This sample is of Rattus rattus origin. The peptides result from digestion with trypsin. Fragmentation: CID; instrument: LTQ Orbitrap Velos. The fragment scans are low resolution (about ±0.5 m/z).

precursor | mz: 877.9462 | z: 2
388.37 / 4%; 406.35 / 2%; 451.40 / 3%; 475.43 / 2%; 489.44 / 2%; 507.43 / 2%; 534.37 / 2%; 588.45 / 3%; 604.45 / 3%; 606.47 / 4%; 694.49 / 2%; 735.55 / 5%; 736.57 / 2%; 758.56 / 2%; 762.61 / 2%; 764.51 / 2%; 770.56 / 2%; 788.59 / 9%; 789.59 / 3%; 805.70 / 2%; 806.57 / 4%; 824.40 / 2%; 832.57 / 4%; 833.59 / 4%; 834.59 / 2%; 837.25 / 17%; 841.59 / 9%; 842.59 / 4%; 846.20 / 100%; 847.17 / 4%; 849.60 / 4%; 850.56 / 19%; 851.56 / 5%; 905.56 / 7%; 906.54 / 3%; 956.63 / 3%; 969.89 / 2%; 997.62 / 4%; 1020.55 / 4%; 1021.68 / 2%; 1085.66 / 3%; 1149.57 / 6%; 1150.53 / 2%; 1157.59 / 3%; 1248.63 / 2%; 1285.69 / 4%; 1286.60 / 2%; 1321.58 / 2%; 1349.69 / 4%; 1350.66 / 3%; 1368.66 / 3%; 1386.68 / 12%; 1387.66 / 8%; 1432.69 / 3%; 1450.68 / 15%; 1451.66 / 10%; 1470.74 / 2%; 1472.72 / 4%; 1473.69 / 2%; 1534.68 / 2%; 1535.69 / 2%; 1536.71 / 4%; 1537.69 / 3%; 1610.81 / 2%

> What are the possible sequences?
- [iTRAQ8plex]-TTVEDFC[Carbamidomethyl]M[Oxidation]K[iTRAQ8plex]	very high

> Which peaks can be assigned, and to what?
- y1, 451.40
- y3, 758.56
- y4, 905.56
- y5, 1020.55
- y6, 1149.57
- y8, 1349.69
- b1, 406.35
- b2, 507.43
- b3, 606.47
- b4, 735.55
- b5, 850.56
- b6, 997.62
- b7, 1157.59
- b2-H2O, 489.44
- b3-H2O, 588.45
- b5-H2O, 832.57
- b4 isotope, 736.57
- b5 isotope, 851.56
- y4 isotope, 906.54
- y5 isotope, 1021.68
- y6 isotope, 1150.53
- y8 isotope, 1350.66

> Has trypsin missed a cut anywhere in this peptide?
Zero missed sites.

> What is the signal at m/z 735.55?
The signal at m/z 735.55 is annotated b4: the first 4 residues (TTVE), charge 1+.

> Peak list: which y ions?
y1, y3, y4, y5, y6 and y8.

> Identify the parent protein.
Developmentally-regulated GTP-binding protein 1 (Drg1, Q5I0F0, Rattus norvegicus), residues 316 to 324.